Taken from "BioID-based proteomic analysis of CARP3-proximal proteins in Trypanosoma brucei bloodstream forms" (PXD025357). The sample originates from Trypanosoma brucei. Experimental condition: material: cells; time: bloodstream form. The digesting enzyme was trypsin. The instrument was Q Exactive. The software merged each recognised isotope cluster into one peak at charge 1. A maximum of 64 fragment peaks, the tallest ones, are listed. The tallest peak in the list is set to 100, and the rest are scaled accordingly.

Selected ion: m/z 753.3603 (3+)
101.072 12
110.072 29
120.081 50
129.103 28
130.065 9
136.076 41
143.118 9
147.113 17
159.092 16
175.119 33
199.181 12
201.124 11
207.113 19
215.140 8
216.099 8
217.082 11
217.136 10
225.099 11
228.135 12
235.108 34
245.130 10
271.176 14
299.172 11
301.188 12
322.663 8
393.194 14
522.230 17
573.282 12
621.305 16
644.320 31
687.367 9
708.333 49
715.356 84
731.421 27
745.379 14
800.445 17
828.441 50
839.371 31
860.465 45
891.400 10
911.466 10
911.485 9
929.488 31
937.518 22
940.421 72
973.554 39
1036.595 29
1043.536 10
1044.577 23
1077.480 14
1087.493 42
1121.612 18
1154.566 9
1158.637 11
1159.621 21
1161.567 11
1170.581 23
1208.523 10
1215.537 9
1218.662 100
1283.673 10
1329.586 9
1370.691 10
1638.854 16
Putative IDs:
1) RDVAMAALTNQFTMSVESMR 99%
Modifications: none; Chemical formula: C93H156N28O31S3; Precursor mass error: -2.8 ppm; Intensity explained: 45%; Bonds covered: 14 of 19; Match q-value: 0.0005; Precursor neutral mass: 2257.059 Da
Assignments:
101.072 12 imm Q
110.072 29 unknown
120.081 50 imm F
129.103 28 unknown
130.065 9 unknown
136.076 41 unknown
143.118 9 unknown
147.113 17 unknown
159.092 16 unknown
175.119 33 y1
199.181 12 unknown
201.124 11 unknown
207.113 19 unknown
215.140 8 int LT
216.099 8 int TN
217.082 11 int ES
217.136 10 unknown
225.099 11 unknown
228.135 12 unknown
235.108 34 unknown
245.130 10 unknown
271.176 14 unknown
299.172 11 unknown
301.188 12 unknown
322.663 8 b6^2
393.194 14 y3
522.230 17 y4
573.282 12 b5
621.305 16 y5
644.320 31 b6
687.367 9 unknown
708.333 49 y6
715.356 84 b7
731.421 27 unknown
745.379 14 unknown
800.445 17 a8
828.441 50 b8
839.371 31 y7
860.465 45 unknown
891.400 10 unknown
911.466 10 unknown
911.485 9 b9-18
929.488 31 b9
937.518 22 unknown
940.421 72 y8
973.554 39 unknown
1036.595 29 unknown
1043.536 10 b10
1044.577 23 unknown
1077.480 14 unknown
1087.493 42 y9
1121.612 18 unknown
1154.566 9 b11-17
1158.637 11 unknown
1159.621 21 unknown
1161.567 11 unknown
1170.581 23 unknown
1208.523 10 unknown
1215.537 9 y10
1218.662 100 unknown
1283.673 10 unknown
1329.586 9 y11
1370.691 10 unknown
1638.854 16 unknown